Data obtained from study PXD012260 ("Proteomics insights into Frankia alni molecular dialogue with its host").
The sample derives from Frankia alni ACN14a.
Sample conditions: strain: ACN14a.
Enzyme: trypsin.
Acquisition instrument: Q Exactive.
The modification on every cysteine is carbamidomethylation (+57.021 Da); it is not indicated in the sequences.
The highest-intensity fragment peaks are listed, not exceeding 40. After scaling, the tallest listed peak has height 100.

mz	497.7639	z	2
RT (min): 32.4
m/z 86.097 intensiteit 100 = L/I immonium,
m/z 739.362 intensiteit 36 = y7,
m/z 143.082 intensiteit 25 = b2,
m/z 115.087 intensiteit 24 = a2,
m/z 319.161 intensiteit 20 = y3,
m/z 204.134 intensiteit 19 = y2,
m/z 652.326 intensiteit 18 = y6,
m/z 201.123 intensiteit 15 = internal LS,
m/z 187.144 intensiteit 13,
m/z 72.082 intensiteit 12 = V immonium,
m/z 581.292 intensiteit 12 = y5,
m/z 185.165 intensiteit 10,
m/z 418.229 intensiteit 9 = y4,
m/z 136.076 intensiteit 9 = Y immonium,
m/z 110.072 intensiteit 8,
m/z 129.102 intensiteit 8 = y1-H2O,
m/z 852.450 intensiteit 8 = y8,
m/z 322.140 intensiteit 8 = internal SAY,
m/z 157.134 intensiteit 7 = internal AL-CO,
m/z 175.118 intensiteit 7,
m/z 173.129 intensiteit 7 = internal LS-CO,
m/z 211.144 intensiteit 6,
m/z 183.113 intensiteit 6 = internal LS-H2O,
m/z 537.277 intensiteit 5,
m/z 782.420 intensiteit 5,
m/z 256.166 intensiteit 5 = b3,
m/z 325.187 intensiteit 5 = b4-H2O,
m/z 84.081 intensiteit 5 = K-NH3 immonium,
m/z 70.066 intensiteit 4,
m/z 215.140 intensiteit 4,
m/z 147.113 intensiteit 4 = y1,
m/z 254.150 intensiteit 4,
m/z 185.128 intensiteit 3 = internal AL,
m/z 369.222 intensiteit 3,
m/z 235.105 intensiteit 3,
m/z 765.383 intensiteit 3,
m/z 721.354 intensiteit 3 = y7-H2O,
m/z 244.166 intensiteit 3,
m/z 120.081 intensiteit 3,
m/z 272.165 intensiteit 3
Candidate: AALSAYVDGK
Estimated probability: 0.99
Elemental formula: C44H71N11O15
Calculated monoisotopic mass: 993.5131 Da
Precursor error: +0.1 ppm
Matched intensity: 81%
Cleavages seen: 8 of 9
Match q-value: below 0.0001
Neutral mass: 993.513 Da
Order not shown by the fragments: none